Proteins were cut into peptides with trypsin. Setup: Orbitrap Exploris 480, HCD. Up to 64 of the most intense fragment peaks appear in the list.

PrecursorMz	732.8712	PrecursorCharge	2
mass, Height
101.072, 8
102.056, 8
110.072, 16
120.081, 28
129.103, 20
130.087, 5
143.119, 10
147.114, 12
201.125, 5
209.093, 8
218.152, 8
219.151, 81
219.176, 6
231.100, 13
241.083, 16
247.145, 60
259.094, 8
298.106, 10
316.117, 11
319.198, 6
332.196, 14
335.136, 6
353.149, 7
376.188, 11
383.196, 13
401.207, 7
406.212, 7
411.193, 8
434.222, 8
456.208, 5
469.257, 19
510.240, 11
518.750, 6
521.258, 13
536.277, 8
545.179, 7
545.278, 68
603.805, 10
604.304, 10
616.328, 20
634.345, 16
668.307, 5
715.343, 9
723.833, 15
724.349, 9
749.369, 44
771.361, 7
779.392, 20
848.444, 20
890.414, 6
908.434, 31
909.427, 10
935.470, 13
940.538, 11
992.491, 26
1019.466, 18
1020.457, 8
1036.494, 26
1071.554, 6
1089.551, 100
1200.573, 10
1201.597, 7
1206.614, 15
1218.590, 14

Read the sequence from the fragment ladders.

From precursor m/z 732.8712 and charge 2+, the neutral mass comes to 1463.728 Da.

y ions in order from the C-terminus, measured from water plus a proton (19.018):
y1 147.114: +128.096 = K
y2 218.152: +71.038 = A
y3 319.198: +101.046 = T
y4 434.222: +115.024 = D
y5 521.258: +87.036 = S
y6 634.345: +113.087 = L/I
y7 749.369: +115.024 = D
y8 848.444: +99.075 = V
y9 935.470: +87.026 = S
y10 992.491: +57.021 = G
y11 1089.551: +97.060 = P
y12 1218.590: +129.039 = E
Step from the final y ion to the whole peptide (MH+): 246.15 = a mass that would fit F + V

b ladder from the N-terminus, baseline proton = 1.007:
b2 247.145: +246.138 = a mass that would fit F + V
b3 376.188: +129.043 = E

That gives {246.138}EPGSVDLSDTAK; these steps do not settle the rest. I and L are not distinguished.

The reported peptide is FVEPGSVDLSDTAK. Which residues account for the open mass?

FV accounts for the 246.138 gap (calc. 246.137).
The peptide's calculated mass is 1463.714 Da.

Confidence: 0.99
Ions assigned:
- immonium E, 102.056
- immonium F, 120.081
- y1-H2O, 129.103
- y1-NH3, 130.087
- y1, 147.114
- y2-NH3, 201.125
- y2, 218.152
- a2, 219.151
- b2, 247.145
- y3, 319.198
- b3, 376.188
- VEPG internal, 383.196
- y4, 434.222
- PGSVD internal, 456.208
- y5, 521.258
- y11-H2O(2+), 536.277
- y11(2+), 545.278
- y6-H2O, 616.328
- y6, 634.345
- prec-NH3(2+), 724.349
- y7, 749.369
- y8, 848.444
- y9, 935.470
- y10, 992.491
- y11, 1089.551
- y12-H2O, 1200.573
- y12, 1218.590